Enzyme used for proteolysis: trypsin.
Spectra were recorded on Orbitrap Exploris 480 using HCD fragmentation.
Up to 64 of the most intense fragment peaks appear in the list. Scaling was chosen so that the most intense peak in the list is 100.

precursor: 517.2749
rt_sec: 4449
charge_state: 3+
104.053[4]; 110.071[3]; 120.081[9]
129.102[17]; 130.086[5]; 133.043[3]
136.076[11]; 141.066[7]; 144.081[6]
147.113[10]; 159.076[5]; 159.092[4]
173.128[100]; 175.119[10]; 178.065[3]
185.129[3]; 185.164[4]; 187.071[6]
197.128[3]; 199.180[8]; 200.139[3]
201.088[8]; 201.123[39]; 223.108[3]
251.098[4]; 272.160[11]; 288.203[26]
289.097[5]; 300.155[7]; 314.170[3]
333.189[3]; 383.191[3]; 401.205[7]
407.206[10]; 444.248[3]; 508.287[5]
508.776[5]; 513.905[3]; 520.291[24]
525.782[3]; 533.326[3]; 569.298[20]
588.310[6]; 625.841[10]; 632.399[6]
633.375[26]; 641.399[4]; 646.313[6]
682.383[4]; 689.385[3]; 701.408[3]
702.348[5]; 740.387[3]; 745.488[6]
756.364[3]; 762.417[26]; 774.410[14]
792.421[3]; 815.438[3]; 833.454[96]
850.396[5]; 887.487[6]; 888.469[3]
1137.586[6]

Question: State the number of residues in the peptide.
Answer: Its length is 13 residues.

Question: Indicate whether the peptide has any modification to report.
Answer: None.

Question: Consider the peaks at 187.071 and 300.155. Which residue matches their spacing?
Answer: The step is 113.084; leucine or isoleucine (L/I) has residue mass 113.084 and matches it.

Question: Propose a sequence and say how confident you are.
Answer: ADIISYIKENDIR - highly likely

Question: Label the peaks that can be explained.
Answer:
- imm(Y), 136.076
- a2, 159.076
- y1, 175.119
- b2, 187.071
- a3, 272.160
- y2, 288.203
- b3, 300.155
- y7^2, 444.248
- y8^2, 525.782
- y9^2, 569.298
- y10^2, 625.841
- y5, 646.313
- y11^2, 682.383
- y6, 774.410
- y7, 887.487
- y9, 1137.586
Likely interfering peptide: SIAEIITMR (2+, m/z 517.29): b2 201.123, b4 401.205, y3 407.206, y4 520.291, y5 633.375, y6 762.417, y7 833.454